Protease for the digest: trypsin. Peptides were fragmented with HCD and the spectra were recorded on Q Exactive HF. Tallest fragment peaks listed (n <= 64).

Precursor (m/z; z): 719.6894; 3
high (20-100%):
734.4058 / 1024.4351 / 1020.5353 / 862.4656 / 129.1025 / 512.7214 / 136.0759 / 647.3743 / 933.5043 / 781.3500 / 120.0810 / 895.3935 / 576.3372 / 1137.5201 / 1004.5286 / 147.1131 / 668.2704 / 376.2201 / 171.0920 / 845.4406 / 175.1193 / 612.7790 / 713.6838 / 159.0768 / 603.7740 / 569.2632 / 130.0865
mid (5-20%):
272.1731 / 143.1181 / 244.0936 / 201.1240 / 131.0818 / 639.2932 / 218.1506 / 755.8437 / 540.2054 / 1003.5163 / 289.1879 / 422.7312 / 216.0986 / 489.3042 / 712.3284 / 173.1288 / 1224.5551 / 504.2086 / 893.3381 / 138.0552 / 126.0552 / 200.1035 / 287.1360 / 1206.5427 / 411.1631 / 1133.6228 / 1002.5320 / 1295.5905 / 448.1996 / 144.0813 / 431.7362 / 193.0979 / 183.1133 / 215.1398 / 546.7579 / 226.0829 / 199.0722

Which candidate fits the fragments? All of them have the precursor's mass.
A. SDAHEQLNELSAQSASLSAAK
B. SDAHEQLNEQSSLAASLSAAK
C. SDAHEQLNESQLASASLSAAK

A: SDAHEQLNELSAQSASLSAAK. Totals of matched b and y ions: 28 for A, 17 for B and 19 for C.

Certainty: 99%
Matched peaks: y1 = 147.11, y2 = 218.15, y3 = 289.19, y4 = 376.22, y5 = 489.30, y6 = 576.34, y7 = 647.37, y8 = 734.41, y9 = 862.47, y9²⁺ = 431.74, y10 = 933.50, y11 = 1020.54, y12 = 1133.62, b4 = 411.16, b5 = 540.21, b6 = 668.27, b7 = 781.35, b8 = 895.39, b8²⁺ = 448.20, b9 = 1024.44, b9²⁺ = 512.72, b10 = 1137.52, b10²⁺ = 569.26, b11 = 1224.56, b11²⁺ = 612.78, b12 = 1295.59, b13²⁺ = 712.33, b14²⁺ = 755.84, y1-H2O = 129.10, y1-NH3 = 130.09, y2-NH3 = 201.12, y9-NH3 = 845.44, y9-H2O²⁺ = 422.73, y11-H2O = 1002.53, y11-NH3 = 1003.52, b9-NH3²⁺ = 504.21, b11-H2O = 1206.54, b11-H2O²⁺ = 603.77, b12-H2O²⁺ = 639.29, prec-H2O³⁺ = 713.68, int. SA-CO = 131.08, int. SA = 159.08, int. AQ = 200.10, int. QS = 216.10, int. NE-H2O = 226.08, int. NE = 244.09, int. SAQ = 287.14